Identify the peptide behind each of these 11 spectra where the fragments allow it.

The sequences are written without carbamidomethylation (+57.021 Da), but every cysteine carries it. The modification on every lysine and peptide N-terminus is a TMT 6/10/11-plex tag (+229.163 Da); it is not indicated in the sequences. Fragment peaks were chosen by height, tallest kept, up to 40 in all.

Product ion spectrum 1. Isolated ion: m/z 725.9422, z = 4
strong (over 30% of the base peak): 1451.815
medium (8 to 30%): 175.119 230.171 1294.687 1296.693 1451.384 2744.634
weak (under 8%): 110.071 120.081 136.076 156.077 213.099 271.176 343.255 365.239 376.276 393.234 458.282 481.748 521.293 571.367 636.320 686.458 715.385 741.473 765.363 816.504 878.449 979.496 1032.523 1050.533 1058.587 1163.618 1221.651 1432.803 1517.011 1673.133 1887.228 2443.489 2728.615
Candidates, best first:
#1 LDQEVAEVDKNIELLKK [0.90]
Modifications: only the fixed ones; Formula: C119[13C]16H230N26[15N]4O38; Bonds covered: 6 of 16; Source protein: Tumor susceptibility gene 101 protein (TSG101, Q99816); Species: Homo sapiens
Assignments: tag ion 230.171, y8 1673.133, y15 2443.489, y1 376.276, b2 458.282, b1 343.255, b4 715.385, y10 1887.228

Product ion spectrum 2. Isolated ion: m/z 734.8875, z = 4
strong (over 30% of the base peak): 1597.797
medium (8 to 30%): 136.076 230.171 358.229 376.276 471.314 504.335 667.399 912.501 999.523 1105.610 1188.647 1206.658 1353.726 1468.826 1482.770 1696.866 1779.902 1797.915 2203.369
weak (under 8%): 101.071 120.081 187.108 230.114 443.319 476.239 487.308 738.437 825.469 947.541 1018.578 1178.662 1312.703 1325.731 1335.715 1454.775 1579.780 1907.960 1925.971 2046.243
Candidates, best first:
#1 MDKNASTFEDVTQVSSAYQK [0.99]
Modifications: only the fixed ones; Formula: C119[13C]12H209N28[15N]3O42S; Bonds covered: 17 of 19; Source protein: Src substrate cortactin (CTTN, Q14247); Species: Homo sapiens
Assignments: b10 1597.797, y1 376.276, tag ion 230.171, y3 667.399, y2 504.335, b12-H2O 1779.902, b9 1482.770, b7 1206.658, b11 1696.866, b12 1797.915, b8 1353.726, y6 912.501, b6 1105.610, b7-H2O 1188.647, Imm-Y 136.076, b5 1018.578, y5 825.469, Imm-F 120.081, y4 738.437, b13 1925.971, Imm-Q 101.071, internal-TQ 230.114, y2-NH3 487.308, b10-H2O 1579.780, b2 476.239, a8 1325.731, b8-H2O 1335.715, b13-H2O 1907.960, y11 1454.775, b4 947.541, internal-VS 187.108, a7 1178.662

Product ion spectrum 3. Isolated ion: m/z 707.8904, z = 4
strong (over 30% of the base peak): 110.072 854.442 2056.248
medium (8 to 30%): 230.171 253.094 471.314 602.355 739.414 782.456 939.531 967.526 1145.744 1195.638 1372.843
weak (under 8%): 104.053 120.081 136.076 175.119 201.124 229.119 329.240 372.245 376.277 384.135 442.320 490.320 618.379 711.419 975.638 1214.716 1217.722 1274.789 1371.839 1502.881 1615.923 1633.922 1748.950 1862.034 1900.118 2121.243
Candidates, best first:
#1 AAVMHDILDMMPEGIKQNK [0.99]
Modifications: only the fixed ones; Formula: C115[13C]12H213N28[15N]3O34S3; Bonds covered: 16 of 18; Source protein: Pre-mRNA-processing-splicing factor 8 (PRPF8, Q6P2Q9); Species: Homo sapiens
Assignments: b6 854.442, Imm-H 110.072, b4 602.355, b9 1195.638, tag ion 230.171, b3 471.314, b5 739.414, b7 967.526, internal-HD 253.094, y6 1145.744, a7 939.531, b2 372.245, y9 1502.881, y1 376.277, Imm-M 104.053, y10 1633.922, y4 975.638, y8 1371.839, y11 1748.950, y10-H2O 1615.923, internal-DI 229.119, y12 1862.034, y3 618.379, y7 1274.789, y2 490.320, internal-DI-CO 201.124, internal-MHD 384.135, a5 711.419

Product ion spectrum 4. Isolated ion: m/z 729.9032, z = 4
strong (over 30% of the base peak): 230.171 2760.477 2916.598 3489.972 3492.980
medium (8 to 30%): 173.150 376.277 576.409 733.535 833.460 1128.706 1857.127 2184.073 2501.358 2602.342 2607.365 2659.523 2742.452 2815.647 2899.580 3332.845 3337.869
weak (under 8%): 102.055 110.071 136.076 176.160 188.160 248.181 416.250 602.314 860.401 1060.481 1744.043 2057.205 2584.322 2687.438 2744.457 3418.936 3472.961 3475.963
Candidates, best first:
#1 WGEEEAELNKNFYDKK [0.90]
Modifications: only the fixed ones; Formula: C122[13C]16H210N26[15N]4O38; Bonds covered: 7 of 15; Source protein: Cysteine--tRNA ligase, cytoplasmic (CARS1, P49589); Species: Homo sapiens
Assignments: p 2916.598, tag ion 230.171, y2 733.535, y15 2501.358, y1 376.277, y9 1857.127, b14 2184.073, y11 2057.205, b7 1060.481, b5 860.401, Imm-E 102.055, y8 1744.043, b3 602.314, Imm-Y 136.076, b1 416.250

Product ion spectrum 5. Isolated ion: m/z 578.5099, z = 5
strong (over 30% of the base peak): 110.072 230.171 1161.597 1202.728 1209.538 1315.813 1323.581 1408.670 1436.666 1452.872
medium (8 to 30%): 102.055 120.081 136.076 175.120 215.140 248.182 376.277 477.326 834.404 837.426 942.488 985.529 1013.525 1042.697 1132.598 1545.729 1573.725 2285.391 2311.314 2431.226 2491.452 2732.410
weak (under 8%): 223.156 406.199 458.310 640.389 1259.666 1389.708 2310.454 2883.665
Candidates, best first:
#1 YCQRPCDNLHLCKLNLLGR [0.99]
Modifications: only the fixed ones; Formula: C118[13C]8H208N36[15N]2O33S3; Bonds covered: 9 of 18; Source protein: Zinc finger CCCH-type antiviral protein 1 (ZC3HAV1, Q7Z2W4); Species: Homo sapiens
Assignments: b8 1323.581, Imm-H 110.072, y9 1315.813, a9 1408.670, y8 1202.728, b7 1209.538, b9 1436.666, tag ion 230.171, y10 1452.872, y1 175.120, b10 1573.725, Imm-Y 136.076, b15 2431.226, a10 1545.729, y7 1042.697, b4 837.426, y4 458.310

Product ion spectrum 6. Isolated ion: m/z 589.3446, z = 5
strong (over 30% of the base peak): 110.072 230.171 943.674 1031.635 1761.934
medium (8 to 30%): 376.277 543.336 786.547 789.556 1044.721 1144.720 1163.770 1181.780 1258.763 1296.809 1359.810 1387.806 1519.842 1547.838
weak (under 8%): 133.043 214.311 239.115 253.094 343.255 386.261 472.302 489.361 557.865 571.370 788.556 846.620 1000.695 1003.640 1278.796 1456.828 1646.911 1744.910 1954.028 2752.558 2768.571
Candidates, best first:
#1 LEAMKLNECVDHTPKLK [0.99]
Modifications: only the fixed ones; Formula: C119[13C]16H228N28[15N]4O35S2; Bonds covered: 15 of 16; Source protein: Glutathione S-transferase omega-1 (GSTO1, P78417); Species: Homo sapiens
Assignments: y4 943.674, b5 1031.635, b11 1761.934, tag ion 230.171, Imm-H 110.072, y5 1044.721, b8 1387.806, b7 1258.763, b6 1144.720, y6 1181.780, b9 1547.838, y6-H2O 1163.770, a9 1519.842, y1 376.277, y7 1296.809, a8 1359.810, b3 543.336, a5 1003.640, Imm-C(cam) 133.043, b2 472.302, internal-DH 253.094, y2 489.361, internal-HT 239.115, b1 343.255, b10 1646.911, y7-H2O 1278.796, y3 846.620, b11-NH3 1744.910

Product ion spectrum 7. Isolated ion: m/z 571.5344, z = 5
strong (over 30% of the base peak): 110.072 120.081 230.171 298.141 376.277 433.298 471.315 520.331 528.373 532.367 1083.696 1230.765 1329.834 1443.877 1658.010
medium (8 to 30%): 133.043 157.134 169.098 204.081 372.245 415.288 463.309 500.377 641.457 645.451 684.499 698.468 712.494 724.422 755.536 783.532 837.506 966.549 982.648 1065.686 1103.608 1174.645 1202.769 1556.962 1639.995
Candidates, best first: no peptide assigned

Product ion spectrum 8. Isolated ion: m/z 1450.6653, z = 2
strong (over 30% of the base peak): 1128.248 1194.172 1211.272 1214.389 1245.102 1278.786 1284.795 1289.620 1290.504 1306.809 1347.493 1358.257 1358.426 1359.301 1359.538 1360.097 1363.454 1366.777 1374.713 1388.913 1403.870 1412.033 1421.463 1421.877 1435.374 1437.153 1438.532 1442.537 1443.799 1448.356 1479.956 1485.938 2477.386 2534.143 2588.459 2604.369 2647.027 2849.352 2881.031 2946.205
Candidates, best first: no peptide assigned

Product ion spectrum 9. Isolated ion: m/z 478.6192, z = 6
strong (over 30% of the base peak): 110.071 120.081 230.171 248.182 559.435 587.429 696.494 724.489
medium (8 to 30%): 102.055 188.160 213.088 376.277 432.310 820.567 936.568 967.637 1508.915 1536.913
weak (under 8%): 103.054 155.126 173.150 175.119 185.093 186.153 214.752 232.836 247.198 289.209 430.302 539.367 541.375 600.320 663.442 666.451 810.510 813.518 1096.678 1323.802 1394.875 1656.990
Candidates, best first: none found

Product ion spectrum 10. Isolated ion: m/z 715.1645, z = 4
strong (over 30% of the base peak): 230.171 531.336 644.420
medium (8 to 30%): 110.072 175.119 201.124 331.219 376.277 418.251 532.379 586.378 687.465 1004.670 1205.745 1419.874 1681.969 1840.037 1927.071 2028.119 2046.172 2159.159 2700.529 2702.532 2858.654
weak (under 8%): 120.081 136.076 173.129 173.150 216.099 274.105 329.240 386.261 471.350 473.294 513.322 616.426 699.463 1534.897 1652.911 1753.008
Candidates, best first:
#1 VQGFQVEYKDFPKNNK [0.60]
Assignments: tag ion 230.171, y6 1205.745, y1 376.277, b10 1652.911, Imm-Y 136.076, Imm-F 120.081, b1 329.240, y2-NH3 473.294

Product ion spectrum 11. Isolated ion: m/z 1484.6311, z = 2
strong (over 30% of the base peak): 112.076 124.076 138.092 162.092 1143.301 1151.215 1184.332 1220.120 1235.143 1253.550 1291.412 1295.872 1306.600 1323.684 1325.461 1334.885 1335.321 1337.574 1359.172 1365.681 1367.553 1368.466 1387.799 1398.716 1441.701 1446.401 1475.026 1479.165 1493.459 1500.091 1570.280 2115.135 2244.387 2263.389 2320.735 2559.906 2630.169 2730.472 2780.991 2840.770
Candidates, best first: unknown

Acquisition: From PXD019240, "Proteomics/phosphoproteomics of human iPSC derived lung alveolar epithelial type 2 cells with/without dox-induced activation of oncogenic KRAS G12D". Sample species: Homo sapiens. The peptides come from proteins digested with trypsin. These spectra were measured on Q Exactive HF-X. The software merged each recognised isotope cluster into one peak at charge 1.